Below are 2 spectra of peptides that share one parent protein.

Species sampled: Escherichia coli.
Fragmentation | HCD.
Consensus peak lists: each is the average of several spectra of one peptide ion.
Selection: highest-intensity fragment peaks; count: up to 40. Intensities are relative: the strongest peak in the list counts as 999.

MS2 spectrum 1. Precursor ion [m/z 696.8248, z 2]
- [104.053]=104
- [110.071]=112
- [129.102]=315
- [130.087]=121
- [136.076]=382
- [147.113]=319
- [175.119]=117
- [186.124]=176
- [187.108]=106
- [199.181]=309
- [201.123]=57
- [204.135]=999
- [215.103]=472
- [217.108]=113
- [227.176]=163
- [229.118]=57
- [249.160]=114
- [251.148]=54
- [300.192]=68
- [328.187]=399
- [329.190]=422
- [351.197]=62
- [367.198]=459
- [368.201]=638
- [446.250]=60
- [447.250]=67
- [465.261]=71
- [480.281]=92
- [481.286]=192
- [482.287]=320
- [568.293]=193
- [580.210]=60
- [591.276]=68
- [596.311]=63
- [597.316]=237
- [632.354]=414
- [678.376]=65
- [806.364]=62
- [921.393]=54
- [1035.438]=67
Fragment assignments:
147.113 → y1 +K
591.276 → y5
806.364 → y7 +SQ
921.393 → y8 +D
1035.438 → y9 +N
227.176 → b2 +LL
129.102 → y1-H2O
130.087 → y1-NH3
199.181 → a2
104.053 → M immonium
Possible peptides:
  LLMNDSQNDQSK - 0.99

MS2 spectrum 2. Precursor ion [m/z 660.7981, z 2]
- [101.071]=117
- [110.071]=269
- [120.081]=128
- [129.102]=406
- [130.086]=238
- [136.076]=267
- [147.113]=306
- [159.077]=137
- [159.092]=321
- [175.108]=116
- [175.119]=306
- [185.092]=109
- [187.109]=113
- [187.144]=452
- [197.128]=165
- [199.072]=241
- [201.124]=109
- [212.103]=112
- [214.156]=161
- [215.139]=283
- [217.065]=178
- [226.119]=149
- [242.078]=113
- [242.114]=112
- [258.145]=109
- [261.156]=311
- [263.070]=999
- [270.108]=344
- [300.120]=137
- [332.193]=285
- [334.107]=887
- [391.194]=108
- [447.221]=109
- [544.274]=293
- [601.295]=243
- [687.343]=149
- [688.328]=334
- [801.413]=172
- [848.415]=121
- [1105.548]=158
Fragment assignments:
147.113 → y1 +K
261.156 → y2 +N
332.193 → y3 +A
447.221 → y4 +N[Deamidated]
544.274 → y5 +P
601.295 → y6 +G
688.328 → y7 +S
801.413 → y8 +L
263.070 → b2 +M[Oxidation]D
334.107 → b3 +A
129.102 → y1-H2O
130.086 → y1-NH3
199.072 → b2-CH4SO
270.108 → b3-CH4SO
201.124 → int LS
242.114 → int SGP
258.145 → int LSG
159.092 → W immonium
Possible peptides:
  M[Oxidation]DAWLSGPN[Deamidated]ANK - 0.98

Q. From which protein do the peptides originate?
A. D-galactose/methyl-galactoside binding periplasmic protein MglB (mglB, P0AEE5).

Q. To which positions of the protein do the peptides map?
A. LLMNDSQNDQSK (59-70), MDAWLSGPNANK (215-226).

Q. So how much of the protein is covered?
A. That is 24 of 332 residues, so 7%.